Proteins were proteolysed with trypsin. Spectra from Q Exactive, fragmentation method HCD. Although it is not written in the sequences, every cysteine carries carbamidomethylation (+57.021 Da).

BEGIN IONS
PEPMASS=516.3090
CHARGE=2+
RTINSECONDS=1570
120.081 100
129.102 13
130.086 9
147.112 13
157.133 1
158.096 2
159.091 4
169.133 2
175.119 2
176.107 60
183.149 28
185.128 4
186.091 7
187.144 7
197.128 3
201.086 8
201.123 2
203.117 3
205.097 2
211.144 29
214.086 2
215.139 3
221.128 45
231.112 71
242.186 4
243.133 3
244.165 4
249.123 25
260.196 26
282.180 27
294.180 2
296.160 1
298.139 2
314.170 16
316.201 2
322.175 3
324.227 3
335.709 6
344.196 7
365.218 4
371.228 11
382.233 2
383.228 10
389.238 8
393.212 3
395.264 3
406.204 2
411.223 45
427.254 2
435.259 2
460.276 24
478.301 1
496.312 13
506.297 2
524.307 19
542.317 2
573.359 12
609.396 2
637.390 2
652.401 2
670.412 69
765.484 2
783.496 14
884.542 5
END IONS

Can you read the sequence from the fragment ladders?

Precursor m/z 516.3090, charge 2+, neutral mass 1030.603 Da.

y series from the C-terminal end, starting value H2O + H+ (19.018):
y1 147.112: +128.094 = K
y2 260.196: +113.084 = L/I
y3 389.238: +129.042 = E
y4 460.276: +71.038 = A
y5 573.359: +113.083 = L/I
y6 670.412: +97.053 = P
y7 783.496: +113.084 = L/I
y8 884.542: +101.046 = T
Beyond the last y ion, up to the whole peptide (MH+): 147.07 = F

It matches FTLPLAELK, which is 1030.606 Da by calculation. Telling L from I takes more than these masses.

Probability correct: 99%
Marked peaks: 120.081 (imm F) | 129.102 (y1-H2O) | 130.086 (y1-NH3) | 147.112 (y1) | 157.133 (internal LA-CO) | 183.149 (internal LP-CO) | 185.128 (internal LA) | 187.144 (internal TL-CO) | 197.128 (internal TL-H2O) | 201.086 (internal AE) | 211.144 (internal LP) | 215.139 (internal TL) | 221.128 (a2) | 231.112 (b2-H2O) | 242.186 (y2-H2O) | 243.133 (internal EL) | 249.123 (b2) | 260.196 (y2) | 282.180 (internal PLA) | 296.160 (internal LAE-H2O) | 314.170 (internal LAE) | 324.227 (internal LPL) | 335.709 (y6++) | 344.196 (b3-H2O) | 371.228 (y3-H2O) | 389.238 (y3) | 395.264 (internal LPLA) | 411.223 (internal PLAE) | 427.254 (internal LAEL) | 460.276 (y4) | 524.307 (internal PLAEL) | 573.359 (y5) | 652.401 (y6-H2O) | 670.412 (y6) | 765.484 (y7-H2O) | 783.496 (y7) | 884.542 (y8)